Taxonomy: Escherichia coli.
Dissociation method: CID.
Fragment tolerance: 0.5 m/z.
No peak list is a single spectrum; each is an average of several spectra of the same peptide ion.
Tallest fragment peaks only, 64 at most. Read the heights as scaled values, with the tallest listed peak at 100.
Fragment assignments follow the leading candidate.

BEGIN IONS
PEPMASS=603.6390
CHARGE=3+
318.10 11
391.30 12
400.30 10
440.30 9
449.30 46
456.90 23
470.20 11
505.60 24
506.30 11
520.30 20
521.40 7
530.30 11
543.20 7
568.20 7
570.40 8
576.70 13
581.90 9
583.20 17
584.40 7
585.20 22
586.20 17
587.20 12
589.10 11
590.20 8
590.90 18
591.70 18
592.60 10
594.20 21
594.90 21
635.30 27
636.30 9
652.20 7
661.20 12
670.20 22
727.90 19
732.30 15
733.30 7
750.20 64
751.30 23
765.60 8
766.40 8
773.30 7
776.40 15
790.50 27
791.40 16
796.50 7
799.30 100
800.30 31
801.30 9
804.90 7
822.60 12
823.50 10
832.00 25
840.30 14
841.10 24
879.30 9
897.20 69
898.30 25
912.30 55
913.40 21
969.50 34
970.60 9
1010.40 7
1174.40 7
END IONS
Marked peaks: y(5) = 520.30; y(6) = 635.30; y(6)^2 = 318.10; y(7) = 750.20; y(8) = 897.20; y(8)^2 = 449.30; y(9) = 1010.40; y(9)^2 = 505.60; y(10)^2 = 570.40; y(13)^2 = 727.90; y(14)^2 = 776.40; b(4) = 470.20; b(5) = 583.20; b(7) = 799.30; b(7)^2 = 400.30; b(8) = 912.30; b(8)^2 = 456.90; b(9)^2 = 530.30; b(10) = 1174.40; b(14)^2 = 796.50; b(15)^2 = 832.00; y(8)-H2O = 879.30; b(6)-H2O = 652.20; b(6) or y(12)^2 = 670.20; b(13)^2 or y(7)-H2O = 732.30; y(5) isotope = 521.40; y(6) isotope = 636.30; y(7) isotope = 751.30; b(7) isotope = 800.30; y(8) isotope = 898.30; b(8) isotope = 913.40
Match: TRPDLSEIFDDSSKAK
ID confidence: confident, 99%
Modified residues: none; Elemental formula: C77H125N21O29; Theoretical neutral mass: 1807.8952 Da; Cleavages seen: 12 of 15; Organism: Escherichia coli; Order taken from the database: T1-R2, S12-K14